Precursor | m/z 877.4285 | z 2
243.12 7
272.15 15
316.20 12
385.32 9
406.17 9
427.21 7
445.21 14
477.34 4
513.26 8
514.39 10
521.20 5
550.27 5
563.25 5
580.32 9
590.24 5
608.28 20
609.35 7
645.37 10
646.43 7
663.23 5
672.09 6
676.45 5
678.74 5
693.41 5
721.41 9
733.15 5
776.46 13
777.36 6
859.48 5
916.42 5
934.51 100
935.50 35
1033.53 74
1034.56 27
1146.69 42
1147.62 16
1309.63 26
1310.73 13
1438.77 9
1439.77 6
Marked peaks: 272.15 is y2 +PR, 385.32 is y3 +I, 514.39 is y4 +E, 645.37 is y5 +M, 776.46 is y6 +M, 934.51 is y8 +GT, 1033.53 is y9 +V, 1146.69 is y10 +L, 1309.63 is y11 +Y, 1438.77 is y12 +E, 316.20 is b3 +SDI, 445.21 is b4 +E, 608.28 is b5 +Y, 721.41 is b6 +L, 916.42 is y8-H2O, 427.21 is b4-H2O, 590.24 is b5-H2O, 580.32 is a5, 693.41 is a6, 609.35 is b5 13C, 777.36 is y6 13C, 935.50 is y8 13C, 1034.56 is y9 13C, 1147.62 is y10 13C, 1310.73 is y11 13C, 1439.77 is y12 13C
Top hit: SDIEYLVGTMMEIPR (99%)
Mods: none
Calculated mass: 1752.8426 Da
Error: -0.1 ppm
Share of listed intensity explained: 86%
Cleavages seen: 10 of 14
Order taken from the database: S1-I3, G8-T9, P14-R15

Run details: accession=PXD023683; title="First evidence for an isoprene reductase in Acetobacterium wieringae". Enzymatic digestion was performed using trypsin. Acquisition: HCD on Orbitrap Fusion Lumos. Expect fragment mass errors of up to 0.5 m/z.